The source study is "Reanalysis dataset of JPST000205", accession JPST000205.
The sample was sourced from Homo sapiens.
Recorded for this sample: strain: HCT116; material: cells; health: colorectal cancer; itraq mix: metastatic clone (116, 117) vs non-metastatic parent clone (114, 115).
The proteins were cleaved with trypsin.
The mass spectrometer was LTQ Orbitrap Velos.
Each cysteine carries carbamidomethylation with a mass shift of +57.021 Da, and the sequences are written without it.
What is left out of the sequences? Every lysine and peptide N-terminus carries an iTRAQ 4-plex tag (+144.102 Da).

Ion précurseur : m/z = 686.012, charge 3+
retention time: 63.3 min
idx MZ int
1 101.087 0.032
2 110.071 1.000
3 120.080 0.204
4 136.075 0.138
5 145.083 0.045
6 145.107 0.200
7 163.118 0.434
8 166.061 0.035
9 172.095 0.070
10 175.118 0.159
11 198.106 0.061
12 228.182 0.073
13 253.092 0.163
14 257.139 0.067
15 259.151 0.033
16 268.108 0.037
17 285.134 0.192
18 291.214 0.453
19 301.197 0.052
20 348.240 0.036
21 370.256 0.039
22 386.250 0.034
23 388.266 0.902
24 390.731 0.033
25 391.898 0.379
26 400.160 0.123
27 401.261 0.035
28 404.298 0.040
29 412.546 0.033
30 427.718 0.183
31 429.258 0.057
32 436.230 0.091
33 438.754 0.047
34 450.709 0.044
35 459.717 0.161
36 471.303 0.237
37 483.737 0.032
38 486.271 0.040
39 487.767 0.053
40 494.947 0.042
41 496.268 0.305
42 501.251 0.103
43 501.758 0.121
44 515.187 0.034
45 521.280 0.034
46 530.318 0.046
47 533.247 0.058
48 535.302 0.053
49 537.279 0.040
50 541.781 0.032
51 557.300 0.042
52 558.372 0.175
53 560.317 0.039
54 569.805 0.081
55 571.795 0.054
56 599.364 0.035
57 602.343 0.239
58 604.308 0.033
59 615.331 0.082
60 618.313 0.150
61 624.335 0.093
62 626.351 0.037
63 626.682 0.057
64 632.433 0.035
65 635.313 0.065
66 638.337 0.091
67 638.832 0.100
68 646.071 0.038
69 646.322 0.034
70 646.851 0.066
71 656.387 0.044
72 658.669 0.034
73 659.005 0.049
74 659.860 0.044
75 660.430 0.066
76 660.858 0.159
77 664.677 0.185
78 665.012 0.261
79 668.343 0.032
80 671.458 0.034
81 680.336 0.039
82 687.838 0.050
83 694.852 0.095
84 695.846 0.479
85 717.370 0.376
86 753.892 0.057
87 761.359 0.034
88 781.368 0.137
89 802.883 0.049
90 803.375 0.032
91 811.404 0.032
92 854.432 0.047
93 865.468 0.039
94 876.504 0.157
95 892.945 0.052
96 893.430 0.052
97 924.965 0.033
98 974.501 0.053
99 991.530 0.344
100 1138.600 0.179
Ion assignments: y1 +K (291.214) | y2 +P (388.266) | y3 +M[+15.9949] (535.302) | y5 +DM (781.368) | y6^2+ +H (459.717) | y7^2+ +F (533.247) | b4 (660.430) | b6 +TD (876.504) | b6^2+ (438.754) | b7 +D (991.530) | b7^2+ (496.268) | b8 +F (1138.600) | b8^2+ (569.805) | b9^2+ +H (638.337) | b10^2+ +D (695.846) | b11^2+ +M (761.359) | y2-18 (370.256) | y3-64 (471.303) | y4-64 (602.343) | y5-64 (717.370) | y6-64 (854.432) | y6-64^2+ (427.718) | y6-18^2+ (450.709) | y7-64^2+ (501.251) | b3-17 (530.318) | b7-17 (974.501) | a4 (632.433) | precursor-64^3+ (664.677) | precursor-17^3+ (680.336) | int HD (253.092) | int FH-28 (257.139) | int FH (285.134) | int DFH (400.160) | int DDFH (515.187) | Imm-H (110.071) | Imm-F (120.080) | cleaved tag (145.107) | y7-64^2+ 13C (501.758) | b9^2+ 13C (638.832) | precursor-64^3+ 13C (665.012)
Suggested sequence: RVFITDDFHDMM[+15.9949]PK (95%)
Theoretical neutral mass: 2055.0161 Da | Explained intensity: 65% | Backbone bonds with an ion: 9 of 13 | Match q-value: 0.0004 | Measured neutral mass: 2055.014 Da